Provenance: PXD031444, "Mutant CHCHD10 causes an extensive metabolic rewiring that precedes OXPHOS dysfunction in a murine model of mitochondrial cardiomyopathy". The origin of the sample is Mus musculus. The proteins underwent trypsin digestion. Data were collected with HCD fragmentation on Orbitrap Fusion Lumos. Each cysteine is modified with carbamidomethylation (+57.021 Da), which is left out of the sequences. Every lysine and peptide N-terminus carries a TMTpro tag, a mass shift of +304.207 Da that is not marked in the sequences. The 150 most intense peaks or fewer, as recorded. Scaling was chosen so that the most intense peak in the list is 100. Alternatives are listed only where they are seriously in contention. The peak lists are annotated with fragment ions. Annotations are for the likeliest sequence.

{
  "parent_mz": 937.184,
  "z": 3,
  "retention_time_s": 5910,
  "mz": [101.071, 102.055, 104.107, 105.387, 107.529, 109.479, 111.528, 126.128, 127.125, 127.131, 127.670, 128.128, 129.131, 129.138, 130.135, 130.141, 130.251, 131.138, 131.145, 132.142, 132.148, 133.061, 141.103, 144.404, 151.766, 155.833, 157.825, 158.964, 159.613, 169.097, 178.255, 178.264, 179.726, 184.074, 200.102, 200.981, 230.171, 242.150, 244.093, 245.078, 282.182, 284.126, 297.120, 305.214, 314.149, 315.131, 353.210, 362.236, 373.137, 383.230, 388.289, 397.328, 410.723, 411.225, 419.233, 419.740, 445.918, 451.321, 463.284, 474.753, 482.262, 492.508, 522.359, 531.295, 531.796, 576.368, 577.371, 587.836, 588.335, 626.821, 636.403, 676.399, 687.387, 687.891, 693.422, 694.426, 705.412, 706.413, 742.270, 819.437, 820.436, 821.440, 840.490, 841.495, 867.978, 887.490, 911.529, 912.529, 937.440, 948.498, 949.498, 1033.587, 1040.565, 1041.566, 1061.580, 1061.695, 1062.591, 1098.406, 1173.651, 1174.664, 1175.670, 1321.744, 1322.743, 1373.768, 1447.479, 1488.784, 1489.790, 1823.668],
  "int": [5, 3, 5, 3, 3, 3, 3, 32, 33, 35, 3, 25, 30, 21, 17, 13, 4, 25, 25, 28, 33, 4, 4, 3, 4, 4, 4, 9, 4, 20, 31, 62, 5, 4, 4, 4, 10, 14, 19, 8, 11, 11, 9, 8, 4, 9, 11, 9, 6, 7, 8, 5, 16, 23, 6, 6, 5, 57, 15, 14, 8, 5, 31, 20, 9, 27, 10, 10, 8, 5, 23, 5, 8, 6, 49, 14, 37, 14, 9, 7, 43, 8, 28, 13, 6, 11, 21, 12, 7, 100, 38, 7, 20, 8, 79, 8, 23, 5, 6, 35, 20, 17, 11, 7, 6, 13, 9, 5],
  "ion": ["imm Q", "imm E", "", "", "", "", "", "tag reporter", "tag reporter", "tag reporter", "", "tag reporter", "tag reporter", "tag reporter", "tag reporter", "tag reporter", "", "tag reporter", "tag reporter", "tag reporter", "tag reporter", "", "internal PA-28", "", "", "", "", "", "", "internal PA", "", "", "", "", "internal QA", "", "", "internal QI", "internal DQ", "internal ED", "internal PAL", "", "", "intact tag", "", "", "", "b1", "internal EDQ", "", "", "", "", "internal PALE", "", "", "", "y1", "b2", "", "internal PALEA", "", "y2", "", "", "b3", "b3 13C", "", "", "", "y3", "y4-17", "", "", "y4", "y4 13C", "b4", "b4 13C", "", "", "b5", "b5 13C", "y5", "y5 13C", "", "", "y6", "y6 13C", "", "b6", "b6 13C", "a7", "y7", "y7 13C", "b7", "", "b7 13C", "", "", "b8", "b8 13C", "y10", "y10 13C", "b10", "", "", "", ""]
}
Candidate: GTLEDQIIQANPALEAFGNAK selected as M+1, 90%
Modifications: only the fixed ones
Formula: C112[13C]14H204N28[15N]4O39
Monoisotopic mass: 2807.5315 Da
Share of listed intensity explained: 74%
Cleavages seen: 17 of 20
Observed mass: 2808.530 Da (M+1 peak)
Stretches of unproven order: Q9-A10, P12-L14